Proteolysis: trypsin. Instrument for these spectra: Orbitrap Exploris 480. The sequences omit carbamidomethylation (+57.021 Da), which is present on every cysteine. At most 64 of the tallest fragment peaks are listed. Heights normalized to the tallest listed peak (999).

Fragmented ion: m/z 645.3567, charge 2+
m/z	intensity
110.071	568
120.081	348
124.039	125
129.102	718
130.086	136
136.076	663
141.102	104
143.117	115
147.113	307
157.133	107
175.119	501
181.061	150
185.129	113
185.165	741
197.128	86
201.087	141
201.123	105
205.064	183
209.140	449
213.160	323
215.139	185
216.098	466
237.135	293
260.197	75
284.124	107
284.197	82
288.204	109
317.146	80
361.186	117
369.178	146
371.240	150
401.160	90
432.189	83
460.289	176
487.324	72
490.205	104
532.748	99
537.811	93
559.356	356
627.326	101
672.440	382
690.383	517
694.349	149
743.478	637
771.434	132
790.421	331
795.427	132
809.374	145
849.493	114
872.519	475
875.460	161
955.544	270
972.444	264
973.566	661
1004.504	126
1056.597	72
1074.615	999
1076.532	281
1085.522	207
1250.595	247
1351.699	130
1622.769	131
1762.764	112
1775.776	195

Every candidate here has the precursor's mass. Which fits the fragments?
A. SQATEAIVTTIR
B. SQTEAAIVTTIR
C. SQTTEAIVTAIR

The answer is C. Per candidate, the matched b and y ions number 5 for A, 7 for B and 12 for C.

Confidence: 99%
Peak annotations:
y(1)	175.12
b(2)	216.10
internal AIV	284.20
y(2)	288.20
b(3)	317.15
y(4)	460.29
y(10)(2+)	537.81
y(5)	559.36
y(6)	672.44
y(7)	743.48
y(8)	872.52
y(9)	973.57
y(10)-18	1056.60
y(10)	1074.62